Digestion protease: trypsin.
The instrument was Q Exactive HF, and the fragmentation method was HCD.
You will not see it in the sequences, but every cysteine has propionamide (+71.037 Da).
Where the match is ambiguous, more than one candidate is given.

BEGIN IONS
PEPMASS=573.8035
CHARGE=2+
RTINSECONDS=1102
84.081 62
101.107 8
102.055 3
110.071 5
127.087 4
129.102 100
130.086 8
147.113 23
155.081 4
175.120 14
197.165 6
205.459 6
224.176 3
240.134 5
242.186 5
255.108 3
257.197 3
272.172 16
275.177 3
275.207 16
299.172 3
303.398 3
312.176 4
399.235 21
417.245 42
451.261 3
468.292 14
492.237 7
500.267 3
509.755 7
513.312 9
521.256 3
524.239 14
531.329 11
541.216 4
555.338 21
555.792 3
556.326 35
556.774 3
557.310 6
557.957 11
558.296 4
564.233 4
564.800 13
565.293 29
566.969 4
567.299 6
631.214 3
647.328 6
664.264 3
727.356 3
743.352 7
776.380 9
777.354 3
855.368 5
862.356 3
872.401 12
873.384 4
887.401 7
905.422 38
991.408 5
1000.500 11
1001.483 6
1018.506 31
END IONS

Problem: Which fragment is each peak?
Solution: 147.113: y1, 275.207: y2, 647.328: y5, 776.380: y6, 905.422: y7, 1018.506: y8, 509.755: y8++, 242.186: b2, 500.267: b4, 743.352: b6, 872.401: b7, 1000.500: b8, 129.102: y1-H2O, 130.086: y1-NH3, 257.197: y2-H2O, 887.401: y7-H2O, 1001.483: y8-NH3, 224.176: b2-H2O, 855.368: b7-NH3, 492.237: b8-NH3++, 101.107: a1, 564.800: precursor-H2O++, 565.293: precursor-NH3++, 84.081: Imm-K-NH3, 102.055: Imm-E

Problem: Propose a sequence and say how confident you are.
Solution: KLEENEEKK [99%]

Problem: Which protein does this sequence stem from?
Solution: FERM domain-containing protein 6 (FRMD6, Q96NE9), residues 336 to 344.

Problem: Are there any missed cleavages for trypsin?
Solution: 2, on the C-terminal side of K1 and K8.